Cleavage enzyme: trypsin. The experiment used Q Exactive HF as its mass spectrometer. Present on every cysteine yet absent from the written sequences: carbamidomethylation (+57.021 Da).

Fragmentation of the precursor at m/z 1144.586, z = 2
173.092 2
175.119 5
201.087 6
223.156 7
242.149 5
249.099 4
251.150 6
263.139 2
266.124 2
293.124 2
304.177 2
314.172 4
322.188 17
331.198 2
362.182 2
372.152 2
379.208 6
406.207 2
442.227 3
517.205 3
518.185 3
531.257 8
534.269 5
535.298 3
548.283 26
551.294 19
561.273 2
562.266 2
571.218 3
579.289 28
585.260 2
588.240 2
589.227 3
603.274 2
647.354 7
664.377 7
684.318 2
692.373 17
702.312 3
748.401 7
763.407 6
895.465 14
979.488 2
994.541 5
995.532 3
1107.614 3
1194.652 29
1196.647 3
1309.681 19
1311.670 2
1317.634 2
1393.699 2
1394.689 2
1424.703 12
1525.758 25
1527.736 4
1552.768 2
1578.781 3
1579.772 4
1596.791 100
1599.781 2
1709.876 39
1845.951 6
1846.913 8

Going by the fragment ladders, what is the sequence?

Converting the precursor at m/z 1144.586 (2+) to neutral mass gives 2287.157 Da.

From a start of water plus a proton (19.018), the y ions read from the C-terminal end:
y1 175.119: +156.101 = R
y2 322.188: +147.069 = F
y4 548.283: +226.095 = a gap (could be E + P, in either order)
y5 647.354: +99.071 = V
y6 748.401: +101.047 = T
y7 895.465: +147.064 = F
y8 994.541: +99.076 = V
y9 1107.614: +113.073 = L/I
y10 1194.652: +87.038 = S
y11 1309.681: +115.029 = D
y12 1424.703: +115.022 = D
y13 1525.758: +101.055 = T
y14 1596.791: +71.033 = A
y15 1709.876: +113.085 = L/I
Mass difference, last y ion to MH+: 578.29 = residues left unassigned

b series, N-terminal end first, starting from the mass of a proton (1.007):
b2 201.087: +200.080 = a gap (could be A + E, in either order)
b3 314.172: +113.085 = L/I
b4 442.227: +128.055 = Q
b5 579.289: +137.062 = H
b6 692.373: +113.084 = L/I
b7 763.407: +71.034 = A
b9 979.488: +216.081 = a gap (could be D + T, or E + S, in either order)
b? 1393.699: +414.211 = residues left unassigned

What the steps support is (200.080 Da)LQHLATDDSLVFTV(226.095 Da)FR; they leave the rest open. I and L are not distinguished.

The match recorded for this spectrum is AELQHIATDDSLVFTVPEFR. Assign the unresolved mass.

The gap of 200.080 is AE, calculated 200.080.
The gap of 226.095 is PE, calculated 226.095.
Its calculated mass is 2287.148 Da, and the precursor gives 2287.157.

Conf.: very high, 99%
Matched peaks: 175.12 y1 | 322.19 y2 | 548.28 y4 | 647.35 y5 | 748.40 y6 | 895.47 y7 | 994.54 y8 | 1107.61 y9 | 1194.65 y10 | 1309.68 y11 | 1424.70 y12 | 1525.76 y13 | 1596.79 y14 | 1709.88 y15 | 1846.91 y16 | 201.09 b2 | 314.17 b3 | 442.23 b4 | 579.29 b5 | 692.37 b6 | 763.41 b7 | 979.49 b9 | 1393.70 b13 | 304.18 y2-H2O | 531.26 y4-NH3 | 1578.78 y14-H2O | 1579.77 y14-NH3 | 561.27 b5-H2O | 562.27 b5-NH3 | 173.09 a2 | 551.29 a5 | 664.38 a6 | 223.16 int HI-CO | 242.15 int LQ | 251.15 int HI | 266.12 int QH | 379.21 int LQH